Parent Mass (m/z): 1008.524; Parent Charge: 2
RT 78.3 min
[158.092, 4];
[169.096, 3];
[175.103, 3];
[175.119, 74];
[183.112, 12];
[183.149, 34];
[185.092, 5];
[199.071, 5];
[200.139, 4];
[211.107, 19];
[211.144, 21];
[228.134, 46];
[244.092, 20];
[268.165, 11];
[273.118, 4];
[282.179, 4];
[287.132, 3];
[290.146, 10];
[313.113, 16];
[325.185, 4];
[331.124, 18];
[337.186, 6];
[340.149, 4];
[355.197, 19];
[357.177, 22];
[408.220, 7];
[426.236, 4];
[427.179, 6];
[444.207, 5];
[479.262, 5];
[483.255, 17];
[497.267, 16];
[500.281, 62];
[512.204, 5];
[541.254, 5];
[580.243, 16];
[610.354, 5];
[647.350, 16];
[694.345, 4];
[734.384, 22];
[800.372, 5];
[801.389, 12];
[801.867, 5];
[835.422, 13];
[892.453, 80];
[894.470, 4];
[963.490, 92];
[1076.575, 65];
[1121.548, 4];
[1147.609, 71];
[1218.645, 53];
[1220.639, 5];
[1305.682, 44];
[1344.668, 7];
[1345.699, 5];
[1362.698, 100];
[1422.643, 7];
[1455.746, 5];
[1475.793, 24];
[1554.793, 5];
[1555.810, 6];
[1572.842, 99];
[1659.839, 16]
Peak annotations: 175.119 -> y1 +R | 290.146 -> y2 +D | 500.281 -> y4 +PI | 647.350 -> y5 +F | 734.384 -> y6 +S | 835.422 -> y7 +T | 892.453 -> y8 +G | 963.490 -> y9 +A | 1076.575 -> y10 +L | 1147.609 -> y11 +A | 1218.645 -> y12 +A | 1305.682 -> y13 +S | 1362.698 -> y14 +G | 1475.793 -> y15 +L | 1572.842 -> y16 +P | 228.134 -> b2 +LN | 357.177 -> b3 +E | 444.207 -> b4 +S | 541.254 -> b5 +P | 158.092 -> y1-NH3 | 273.118 -> y2-NH3 | 483.255 -> y4-NH3 | 1555.810 -> y16-NH3 | 211.107 -> b2-NH3 | 340.149 -> b3-NH3 | 427.179 -> b4-NH3 | 694.345 -> b7-NH3 | 200.139 -> a2 | 183.149 -> int. PL-CO | 185.092 -> int. SP | 211.144 -> int. PL | 244.092 -> int. NE | 268.165 -> int. PLG | 287.132 -> int. GSAA | 313.113 -> int. NES-H2O | 331.124 -> int. NES | 355.197 -> int. SPLG | 426.236 -> int. PLGSA
Interpretation: LNESPLGSAALAGTSFPIDR
Confidence: almost certain, 99%
Mods: none
Elemental formula: C88H142N24O30
Calculated monoisotopic mass: 2015.0324 Da
Matched intensity: 87%
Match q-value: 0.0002
Source protein: Argininosuccinate lyase (argH, A0A1I7MTI2)
Location: 195-214
Measured neutral mass: 2015.033 Da
Order not fixed by the main ion series: L1-N2, P17-I18

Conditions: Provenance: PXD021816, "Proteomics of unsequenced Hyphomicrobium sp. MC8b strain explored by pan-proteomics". Sample organism: Hyphomicrobium sp. MC8b. Sample conditions: strain: MC8b; material: cells; medium: mineral minimal medium; time: exponential phase; genome: PRJEB40967. enzyme=trypsin. The measurements were made on Q Exactive HF.